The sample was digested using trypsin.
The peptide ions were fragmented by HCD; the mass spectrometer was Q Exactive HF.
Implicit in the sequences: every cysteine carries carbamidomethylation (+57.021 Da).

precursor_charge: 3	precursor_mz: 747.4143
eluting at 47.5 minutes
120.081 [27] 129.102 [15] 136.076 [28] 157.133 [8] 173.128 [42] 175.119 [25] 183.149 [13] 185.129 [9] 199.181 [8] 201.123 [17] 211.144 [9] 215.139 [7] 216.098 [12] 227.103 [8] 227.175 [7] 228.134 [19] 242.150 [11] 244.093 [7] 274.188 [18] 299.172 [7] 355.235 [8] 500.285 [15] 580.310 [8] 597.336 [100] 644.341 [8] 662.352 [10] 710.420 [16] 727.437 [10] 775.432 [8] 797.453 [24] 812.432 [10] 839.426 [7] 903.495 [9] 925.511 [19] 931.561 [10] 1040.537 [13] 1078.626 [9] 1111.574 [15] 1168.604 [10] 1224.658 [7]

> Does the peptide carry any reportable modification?
No, there is none to report.

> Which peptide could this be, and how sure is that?
TVQGYLIQILADQSLPPEVR, 99%

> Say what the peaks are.
y5 597.336, a2 173.128, imm Y 136.076, y1 175.119, y7 797.453, y8 925.511, int(VQ) 228.134, y2 274.188, b2 201.123, y6 710.420, y4 500.285, y10 1111.574, int(LP-CO) 183.149, y9 1040.537, int(QS) 216.098, int(IQ) 242.150, b6 662.352, int(LA) 185.129, int(LP) 211.144, b8 903.495, int(LIQ) 355.235, b6-H2O 644.341, int(LA-CO) 157.133, int(LI-CO) 199.181, y5-NH3 580.310, int(PE) 227.103, b7 775.432, int(DQ) 244.093, y5^2+ 299.172, int(LI) 227.175, y11 1224.658